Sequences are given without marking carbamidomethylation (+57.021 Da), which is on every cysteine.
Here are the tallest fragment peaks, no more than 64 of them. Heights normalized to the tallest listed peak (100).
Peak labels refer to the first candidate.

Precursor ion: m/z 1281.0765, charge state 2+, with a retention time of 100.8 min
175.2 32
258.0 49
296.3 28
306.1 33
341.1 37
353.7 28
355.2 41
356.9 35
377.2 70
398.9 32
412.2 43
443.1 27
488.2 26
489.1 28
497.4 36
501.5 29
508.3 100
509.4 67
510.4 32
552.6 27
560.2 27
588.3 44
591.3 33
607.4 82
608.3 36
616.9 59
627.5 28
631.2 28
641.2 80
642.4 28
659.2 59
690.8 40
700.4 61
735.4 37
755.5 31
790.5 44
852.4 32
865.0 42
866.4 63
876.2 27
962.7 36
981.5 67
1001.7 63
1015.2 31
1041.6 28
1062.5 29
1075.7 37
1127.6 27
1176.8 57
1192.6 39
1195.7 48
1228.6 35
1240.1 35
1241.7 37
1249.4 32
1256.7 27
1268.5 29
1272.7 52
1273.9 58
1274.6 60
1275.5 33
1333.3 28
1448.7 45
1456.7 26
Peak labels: y1+ = 175.2, y2+ = 306.1, y3+ = 377.2, y4+ = 508.3, y5+ = 607.4, y7+ = 735.4, y8+ = 866.4, y9+ = 981.5, y11+ = 1195.7, y13+ = 1456.7, b6+ = 588.3, b7+ = 659.2, b8+ = 790.5, y10-H2O+ = 1062.5, y5+ M+1 = 608.3
Assignment: SAQETAAMLTTFNDVDMGAVMAMR
Chance of being right: 0.99
Could also be: n/a
Molecular formula: C105H173N29O37S4; Monoisotopic mass: 2560.1430 Da; Mass error: -1.8 ppm; Explained intensity: 29%; Bond coverage: 13 of 23; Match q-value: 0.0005; Measured neutral mass: 2560.138 Da; Residues whose order the peaks leave open: S1-A6, L9-T11, F12-N13, D14-V15, G18-A19

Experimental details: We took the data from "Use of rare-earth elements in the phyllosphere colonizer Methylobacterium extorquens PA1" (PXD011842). Species sampled: Methylorubrum extorquens PA1. Digest: trypsin. Acquired on Orbitrap Fusion with HCD. Expect fragment mass errors of up to 0.5 m/z.